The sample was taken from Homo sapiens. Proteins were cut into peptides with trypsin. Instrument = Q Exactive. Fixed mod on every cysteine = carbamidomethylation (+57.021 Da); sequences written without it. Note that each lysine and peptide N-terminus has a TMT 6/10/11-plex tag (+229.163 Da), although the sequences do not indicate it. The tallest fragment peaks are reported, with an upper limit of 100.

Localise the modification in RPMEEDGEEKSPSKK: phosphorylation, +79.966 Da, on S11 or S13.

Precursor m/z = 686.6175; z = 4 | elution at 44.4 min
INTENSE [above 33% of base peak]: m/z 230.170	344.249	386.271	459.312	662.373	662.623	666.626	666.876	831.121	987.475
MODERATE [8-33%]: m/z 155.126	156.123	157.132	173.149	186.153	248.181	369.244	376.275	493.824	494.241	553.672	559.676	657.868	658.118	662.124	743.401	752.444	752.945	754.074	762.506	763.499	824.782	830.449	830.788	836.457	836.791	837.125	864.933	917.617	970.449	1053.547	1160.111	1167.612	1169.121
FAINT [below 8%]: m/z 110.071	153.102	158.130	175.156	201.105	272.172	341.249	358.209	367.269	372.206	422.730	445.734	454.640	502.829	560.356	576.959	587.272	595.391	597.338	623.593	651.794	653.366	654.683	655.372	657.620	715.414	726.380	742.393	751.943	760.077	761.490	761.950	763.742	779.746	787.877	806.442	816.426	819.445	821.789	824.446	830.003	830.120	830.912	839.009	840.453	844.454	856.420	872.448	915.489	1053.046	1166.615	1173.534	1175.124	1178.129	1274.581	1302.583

y4++ at 459.312 and y4 at 917.617 can be explained by S11 but not by S13. Result: site S11, RPMEEDGEEKS(+79.97)PSKK.

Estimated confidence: 0.99
Explained peaks:
ion	m/z
y1	376.28
y2++	367.27
y4	917.62
y4++	459.31
b1	386.27
b4	743.40
b4++	372.21
b5	872.45
b6	987.48
b6++	494.24
b8	1173.53
b8++	587.27
b9	1302.58
b9++	651.79
y5-H3PO4++	493.82
y9-H3PO4++	830.00
b3-NH3	597.34
b4-NH3	726.38
b6-NH3	970.45
b11-H3PO4++	864.93
a4	715.41
a5	844.45
a9	1274.58
parent-H3PO4++++	662.12
cleaved tag	230.17
parent-H3PO4++++ isotope	662.37
parent-H3PO4++++ 2nd isotope	662.62